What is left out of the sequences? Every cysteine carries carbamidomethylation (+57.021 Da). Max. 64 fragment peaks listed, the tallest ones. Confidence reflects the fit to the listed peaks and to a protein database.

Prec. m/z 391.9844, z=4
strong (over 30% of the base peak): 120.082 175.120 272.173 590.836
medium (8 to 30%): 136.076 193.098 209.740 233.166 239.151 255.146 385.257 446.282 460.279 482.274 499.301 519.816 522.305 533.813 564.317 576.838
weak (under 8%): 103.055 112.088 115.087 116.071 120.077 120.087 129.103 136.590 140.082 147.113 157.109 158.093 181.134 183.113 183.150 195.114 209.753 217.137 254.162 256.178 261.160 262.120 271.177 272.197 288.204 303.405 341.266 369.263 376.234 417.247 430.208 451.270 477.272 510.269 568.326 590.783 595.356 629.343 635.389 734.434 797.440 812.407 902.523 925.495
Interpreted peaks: 175.12 [y1 +R] | 272.17 [y2 +P] | 136.59 [y2^2] | 385.26 [y3 +L] | 499.30 [y4 +N] | 256.18 [b2 +VR] | 369.26 [b3 +L] | 595.36 [b5 +PE] | 376.23 [b6^2 +R] | 460.28 [b8^2 +PA] | 533.81 [b9^2 +F] | 590.84 [b10^2 +N] | 157.11 [y1-H2O] | 158.09 [y1-NH3] | 254.16 [y2-H2O] | 255.15 [y2-NH3] | 482.27 [y4-NH3] | 629.34 [y5-NH3] | 797.44 [y7-NH3] | 477.27 [y8-NH3^2] | 239.15 [b2-NH3] | 734.43 [b6-NH3] | 902.52 [b8-NH3] | 451.27 [b8-H2O^2] | 341.27 [a3] | 522.31 [parent^3] | 262.12 [internal-FN] | 430.21 [internal-PAFN] | 112.09 [immonium R-NH3] | 120.08 [immonium F]
Match: VRLPERPAFNLPR
Match confidence: 99%
Modifications: none | Formula: C71H117N23O17 | Calculated monoisotopic mass: 1563.8998 Da | Precursor error: +5.6 ppm | Share of listed intensity explained: 69% | Backbone bonds with an ion: 9 of 12 | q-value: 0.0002 | Precursor neutral mass: 1563.908 Da | Order taken from the database: V1-R2, P4-E5, P7-A8

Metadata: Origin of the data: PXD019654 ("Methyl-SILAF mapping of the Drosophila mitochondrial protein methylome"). Source species: Drosophila melanogaster. Digestion was done with trypsin. Fragmentation method: HCD.